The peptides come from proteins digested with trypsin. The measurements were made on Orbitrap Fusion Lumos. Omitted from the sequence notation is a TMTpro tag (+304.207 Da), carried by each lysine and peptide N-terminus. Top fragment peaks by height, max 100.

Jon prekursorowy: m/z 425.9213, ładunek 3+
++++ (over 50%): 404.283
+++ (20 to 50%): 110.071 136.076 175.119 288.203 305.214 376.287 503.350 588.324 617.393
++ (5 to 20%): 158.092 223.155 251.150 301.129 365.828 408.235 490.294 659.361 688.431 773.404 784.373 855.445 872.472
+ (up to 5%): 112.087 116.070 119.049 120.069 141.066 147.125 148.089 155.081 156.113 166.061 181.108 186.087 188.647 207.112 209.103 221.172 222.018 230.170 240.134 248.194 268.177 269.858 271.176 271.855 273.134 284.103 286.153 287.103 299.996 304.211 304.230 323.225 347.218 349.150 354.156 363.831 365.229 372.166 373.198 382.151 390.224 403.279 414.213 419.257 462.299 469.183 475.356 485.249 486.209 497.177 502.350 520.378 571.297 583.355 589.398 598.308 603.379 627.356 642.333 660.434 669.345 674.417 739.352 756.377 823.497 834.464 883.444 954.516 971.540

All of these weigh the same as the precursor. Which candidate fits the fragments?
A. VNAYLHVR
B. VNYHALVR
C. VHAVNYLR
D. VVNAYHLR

Result: D, VVNAYHLR.

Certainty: 99%
Fragment matches: imm(H) at 110.071, imm(R-NH3) at 112.087, imm(Y) at 136.076, y1-NH3 at 158.092, y1 at 175.119, internal-NA at 186.087, internal-HL-CO at 223.155, internal-HL at 251.150, y2-NH3 at 271.176, internal-YH-CO at 273.134, y4-NH3++ at 286.153, y2 at 288.203, internal-YH at 301.129, intact tag at 305.214, internal-NAY at 349.150, internal-AYH at 372.166, a1 at 376.287, b1 at 404.283, y3-NH3 at 408.235, internal-YHL at 414.213, a2 at 475.356, internal-AYHL at 485.249, internal-NAYH at 486.209, b2 at 503.350, y4-NH3 at 571.297, y4 at 588.324, a3 at 589.398, b3 at 617.393, y5-NH3 at 642.333, y5 at 659.361, a4 at 660.434, b4 at 688.431, y6-NH3 at 756.377, y6 at 773.404, b5-NH3 at 834.464, y7-NH3 at 855.445, y7 at 872.472